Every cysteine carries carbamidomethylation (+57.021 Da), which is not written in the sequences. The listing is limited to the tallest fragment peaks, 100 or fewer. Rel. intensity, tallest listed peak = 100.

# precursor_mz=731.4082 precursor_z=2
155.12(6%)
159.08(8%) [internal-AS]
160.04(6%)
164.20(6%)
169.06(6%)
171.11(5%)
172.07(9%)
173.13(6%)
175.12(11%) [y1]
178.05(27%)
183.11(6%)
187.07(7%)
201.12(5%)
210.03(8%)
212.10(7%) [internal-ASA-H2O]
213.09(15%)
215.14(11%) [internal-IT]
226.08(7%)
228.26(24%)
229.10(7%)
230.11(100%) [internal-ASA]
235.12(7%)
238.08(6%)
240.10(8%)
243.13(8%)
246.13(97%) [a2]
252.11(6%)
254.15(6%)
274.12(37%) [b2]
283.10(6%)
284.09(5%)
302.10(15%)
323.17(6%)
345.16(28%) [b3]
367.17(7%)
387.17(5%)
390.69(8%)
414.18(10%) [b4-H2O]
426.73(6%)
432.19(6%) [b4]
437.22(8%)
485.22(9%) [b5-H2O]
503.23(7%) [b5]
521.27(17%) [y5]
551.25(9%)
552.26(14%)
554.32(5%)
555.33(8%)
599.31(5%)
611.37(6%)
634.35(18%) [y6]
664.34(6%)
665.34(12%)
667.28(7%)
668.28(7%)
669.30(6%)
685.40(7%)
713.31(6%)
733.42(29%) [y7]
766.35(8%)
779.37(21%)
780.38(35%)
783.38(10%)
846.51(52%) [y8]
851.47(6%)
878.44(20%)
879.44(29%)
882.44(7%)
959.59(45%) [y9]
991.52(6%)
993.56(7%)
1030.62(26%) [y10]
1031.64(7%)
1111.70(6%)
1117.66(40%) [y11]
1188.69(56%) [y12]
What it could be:
1) CLASAIIVITTSGR - 0.99
Modifications: only the fixed ones; Elemental formula: C62H112N18O20S; Cleavages seen: 9 of 13; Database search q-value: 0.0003; Order not shown by the fragments: C1-L2, T10-G13

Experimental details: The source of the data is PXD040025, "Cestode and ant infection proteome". The sample originates from Temnothorax nylanderi. Cleavage enzyme: trypsin. Spectra from Q Exactive HF, fragmentation method HCD.